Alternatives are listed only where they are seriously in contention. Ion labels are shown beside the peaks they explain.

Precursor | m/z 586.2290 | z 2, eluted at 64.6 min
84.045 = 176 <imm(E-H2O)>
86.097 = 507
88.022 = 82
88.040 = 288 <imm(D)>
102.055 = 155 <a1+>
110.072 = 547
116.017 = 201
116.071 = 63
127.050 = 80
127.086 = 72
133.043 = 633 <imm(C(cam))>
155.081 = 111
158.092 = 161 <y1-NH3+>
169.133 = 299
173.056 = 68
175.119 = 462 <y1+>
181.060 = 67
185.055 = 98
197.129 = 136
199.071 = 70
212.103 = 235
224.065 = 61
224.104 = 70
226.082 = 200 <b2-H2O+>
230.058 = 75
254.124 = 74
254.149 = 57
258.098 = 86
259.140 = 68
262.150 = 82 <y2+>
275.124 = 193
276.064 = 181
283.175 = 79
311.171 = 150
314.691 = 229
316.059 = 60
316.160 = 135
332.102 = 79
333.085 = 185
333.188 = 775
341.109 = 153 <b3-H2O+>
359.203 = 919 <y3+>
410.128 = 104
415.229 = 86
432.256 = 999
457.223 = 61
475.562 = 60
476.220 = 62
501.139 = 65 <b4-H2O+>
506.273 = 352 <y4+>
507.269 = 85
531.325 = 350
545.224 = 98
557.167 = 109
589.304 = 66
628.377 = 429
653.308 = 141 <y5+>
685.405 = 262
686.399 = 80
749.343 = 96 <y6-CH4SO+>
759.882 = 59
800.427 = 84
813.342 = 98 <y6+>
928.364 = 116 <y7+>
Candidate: ENDC[Carbamidomethyl]M[Oxidation]FPSR (99%)
Modifications: carbamidomethylation on C4 and oxidation on M5; Precursor mass error: +0.0 ppm; Backbone bonds with an ion: 7 of 8; Protein match: Protein O-glucosyltransferase 1 (POGLUT1, Q8NBL1); Position in protein: 99-107; Organism: Homo sapiens; Precursor neutral mass: 1170.443 Da; Residues whose order the peaks leave open: E1-N2

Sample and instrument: The sample was sourced from Homo sapiens. Sample conditions: material: cell line lysate, R-catcher-enriched proteins; treatment: R-catcher pull-down (N-terminal arginylation binder); extract: whole-protein tryptic digest, high-pH RPLC fractionated; fraction: high-pH fraction 01. The proteins underwent trypsin digestion. Acquired on Q Exactive with HCD.